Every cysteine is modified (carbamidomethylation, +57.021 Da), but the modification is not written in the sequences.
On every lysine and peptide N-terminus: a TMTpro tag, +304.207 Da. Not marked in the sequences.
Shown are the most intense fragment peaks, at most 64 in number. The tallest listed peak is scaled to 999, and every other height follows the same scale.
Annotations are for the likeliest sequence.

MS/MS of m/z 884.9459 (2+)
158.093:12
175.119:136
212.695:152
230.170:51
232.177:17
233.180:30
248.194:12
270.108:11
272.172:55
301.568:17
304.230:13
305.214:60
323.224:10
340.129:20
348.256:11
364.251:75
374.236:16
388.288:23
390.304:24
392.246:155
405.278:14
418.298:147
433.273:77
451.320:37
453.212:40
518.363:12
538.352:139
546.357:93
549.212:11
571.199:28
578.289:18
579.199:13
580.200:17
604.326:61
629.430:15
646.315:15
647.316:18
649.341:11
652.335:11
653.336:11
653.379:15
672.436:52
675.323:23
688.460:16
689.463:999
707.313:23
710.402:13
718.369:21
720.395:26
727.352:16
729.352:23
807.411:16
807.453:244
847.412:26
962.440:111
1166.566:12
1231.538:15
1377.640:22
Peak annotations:
451.320 → y1 +K
538.352 → y2 +S
653.379 → y3 +D
710.402 → y4 +G
807.453 → y5 +P
1377.640 → y10
392.246 → b1 +S
604.326 → b3 +PD
718.369 → b4 +N
847.412 → b5 +E
962.440 → b6 +D
1231.538 → b9 +PGD
364.251 → a1
270.108 → int. DPG
571.199 → int. PDNED
305.214 → cleaved tag
ID: SPDNEDPGDSK - 0.99
Elemental formula: C61[13C]14H119N15[15N]4O29; Precursor mass error: +0.0 ppm; Intensity explained: 31%; Observed mass: 1767.877 Da; Order taken from the database: P2-D3

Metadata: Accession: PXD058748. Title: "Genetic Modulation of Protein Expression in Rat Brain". The material is from Rattus norvegicus. Sample conditions: material: whole brain. Digestion enzyme: trypsin. Tandem mass spectra were obtained on Orbitrap Fusion by means of HCD fragmentation.